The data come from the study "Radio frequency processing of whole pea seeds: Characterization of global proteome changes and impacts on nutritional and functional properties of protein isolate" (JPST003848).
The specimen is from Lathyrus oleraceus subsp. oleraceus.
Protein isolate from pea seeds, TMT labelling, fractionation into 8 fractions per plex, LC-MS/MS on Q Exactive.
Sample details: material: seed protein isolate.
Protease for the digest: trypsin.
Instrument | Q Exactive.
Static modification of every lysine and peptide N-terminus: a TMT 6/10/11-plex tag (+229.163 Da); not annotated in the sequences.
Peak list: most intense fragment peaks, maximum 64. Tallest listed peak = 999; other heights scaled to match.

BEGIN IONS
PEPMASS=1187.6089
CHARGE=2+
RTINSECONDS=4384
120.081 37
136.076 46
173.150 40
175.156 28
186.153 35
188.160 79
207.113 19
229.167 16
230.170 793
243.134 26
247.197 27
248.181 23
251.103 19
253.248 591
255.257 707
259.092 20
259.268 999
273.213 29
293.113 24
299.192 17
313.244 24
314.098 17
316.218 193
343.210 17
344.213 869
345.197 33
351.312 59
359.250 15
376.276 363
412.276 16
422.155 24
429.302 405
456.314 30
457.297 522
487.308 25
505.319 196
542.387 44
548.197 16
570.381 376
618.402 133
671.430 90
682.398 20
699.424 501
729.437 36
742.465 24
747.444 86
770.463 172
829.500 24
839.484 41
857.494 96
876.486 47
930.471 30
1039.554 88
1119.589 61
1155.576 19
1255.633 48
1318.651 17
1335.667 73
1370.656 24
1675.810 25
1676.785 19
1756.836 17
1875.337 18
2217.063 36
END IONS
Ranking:
1. NILEASFN[+0.9840]TDYEEIEK, 0.99
PTMs: deamidation on N8; Chemical formula: C100[13C]8H166N20[15N]2O37; Precursor error: +1.6 ppm; Matched intensity: 65%; Cleavages seen: 14 of 15
Annotation: 376.276: y1, 505.319: y2, 618.402: y3, 747.444: y4, 876.486: y5, 1039.554: y6, 1255.633: y8, 1370.656: y9, 344.213: b1, 457.297: b2, 570.381: b3, 699.424: b4, 770.463: b5, 857.494: b6, 1119.589: b8, 1335.667: b10, 359.250: y1-NH3, 487.308: y2-H2O, 729.437: y4-H2O, 682.398: b4-NH3, 839.484: b6-H2O, 316.218: a1, 429.302: a2, 542.387: a3, 671.430: a4, 742.465: a5, 829.500: a6, 243.134: LE internal, 259.092: EE internal, 293.113: YE internal, 422.155: YEE internal, 120.081: immonium F, 136.076: immonium Y, 230.170: cleaved tag